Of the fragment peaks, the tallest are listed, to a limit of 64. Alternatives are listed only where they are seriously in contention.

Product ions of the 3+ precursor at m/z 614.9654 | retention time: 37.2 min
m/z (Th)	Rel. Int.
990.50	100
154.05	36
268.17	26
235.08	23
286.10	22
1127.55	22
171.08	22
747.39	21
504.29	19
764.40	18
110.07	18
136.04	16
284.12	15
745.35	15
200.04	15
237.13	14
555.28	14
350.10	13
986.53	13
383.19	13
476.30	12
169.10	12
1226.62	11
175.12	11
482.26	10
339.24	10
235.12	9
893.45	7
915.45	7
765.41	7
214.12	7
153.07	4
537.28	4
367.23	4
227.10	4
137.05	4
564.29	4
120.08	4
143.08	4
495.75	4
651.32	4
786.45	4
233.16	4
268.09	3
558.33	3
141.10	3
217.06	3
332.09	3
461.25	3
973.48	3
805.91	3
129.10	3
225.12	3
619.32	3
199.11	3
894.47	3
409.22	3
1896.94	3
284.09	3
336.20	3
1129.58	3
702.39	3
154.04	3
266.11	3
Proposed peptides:
#1 SM(ox)DPAVVHPELNGAAYR, probability 99%
Modified residues: oxidation on M2
Chemical formula: C79H123N23O26S
Mass error: +0.7 ppm
Backbone bonds with an ion: 11 of 16
Protein match: C-terminal-binding protein 1 (CTBP1, Q13363)
Residues: 364-380
Species: Homo sapiens
Measured neutral mass: 1841.874 Da
Matched peaks: 990.50 is y9 | 268.17 is int. PAV | 235.08 is b2 | 286.10 is b3-CH4SO | 1127.55 is y10 | 171.08 is b2-CH4SO | 747.39 is y14²⁺ | 504.29 is int. PAVVH | 764.40 is y7 | 110.07 is H immonium | 284.12 is int. DPA | 237.13 is int. VH | 555.28 is y10-H2O²⁺ | 350.10 is b3 | 383.19 is int. DPAV | 169.10 is int. PA | 1226.62 is y11 | 175.12 is y1 | 235.12 is int. HP | 893.45 is y8 | 537.28 is y5 | 367.23 is int. PAVV | 227.10 is int. PE | 564.29 is y10²⁺ | 143.08 is int. AA | 495.75 is y9²⁺ | 651.32 is y6 | 141.10 is int. PA-CO | 217.06 is b2-H2O | 332.09 is b3-H2O | 973.48 is y9-NH3 | 199.11 is int. PE-CO | 409.22 is y3 | 336.20 is int. VVH

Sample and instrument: Biological source: Homo sapiens. Method used for fragmentation: HCD.